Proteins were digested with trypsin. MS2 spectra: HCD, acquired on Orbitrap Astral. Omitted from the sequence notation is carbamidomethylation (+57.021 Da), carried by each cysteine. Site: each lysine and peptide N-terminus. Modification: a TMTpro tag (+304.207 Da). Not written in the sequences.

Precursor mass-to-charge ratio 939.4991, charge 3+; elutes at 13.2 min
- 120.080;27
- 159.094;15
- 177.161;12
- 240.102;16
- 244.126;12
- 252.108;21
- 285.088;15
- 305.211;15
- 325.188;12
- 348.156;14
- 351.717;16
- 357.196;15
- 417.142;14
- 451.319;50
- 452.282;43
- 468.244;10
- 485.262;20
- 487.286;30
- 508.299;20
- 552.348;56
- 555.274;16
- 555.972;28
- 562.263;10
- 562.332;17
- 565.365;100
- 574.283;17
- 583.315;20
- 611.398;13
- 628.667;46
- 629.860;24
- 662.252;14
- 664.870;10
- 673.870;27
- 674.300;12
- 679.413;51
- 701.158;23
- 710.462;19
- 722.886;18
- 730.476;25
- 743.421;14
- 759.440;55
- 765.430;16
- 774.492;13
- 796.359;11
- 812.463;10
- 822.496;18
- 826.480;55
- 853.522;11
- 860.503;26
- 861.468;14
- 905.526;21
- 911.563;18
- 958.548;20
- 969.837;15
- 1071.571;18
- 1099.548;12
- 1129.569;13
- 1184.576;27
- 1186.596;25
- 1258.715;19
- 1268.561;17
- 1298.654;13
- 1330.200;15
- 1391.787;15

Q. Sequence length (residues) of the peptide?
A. A total of 21 residues.

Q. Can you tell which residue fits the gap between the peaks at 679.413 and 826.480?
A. The gap is 147.067, which matches phenylalanine (F), residue mass 147.068.

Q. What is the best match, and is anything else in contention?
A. {"FGAVFLWDSGSSVGEITGHNK": "99%"}

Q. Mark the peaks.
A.
- immonium F, 120.080
- immonium W, 159.094
- internal-HN, 252.108
- y3 2+, 351.717
- y1, 451.319
- b1, 452.282
- y6 2+, 487.286
- a3, 552.348
- b3-H2O, 562.332
- y2, 565.365
- y9 2+, 629.860
- y10-NH3 2+, 664.870
- b4, 679.413
- y4, 759.440
- b5, 826.480
- y5, 860.503
- y9, 1258.715

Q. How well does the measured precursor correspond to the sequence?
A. The m/z calculates to 939.5003, so the error is -1.3 ppm.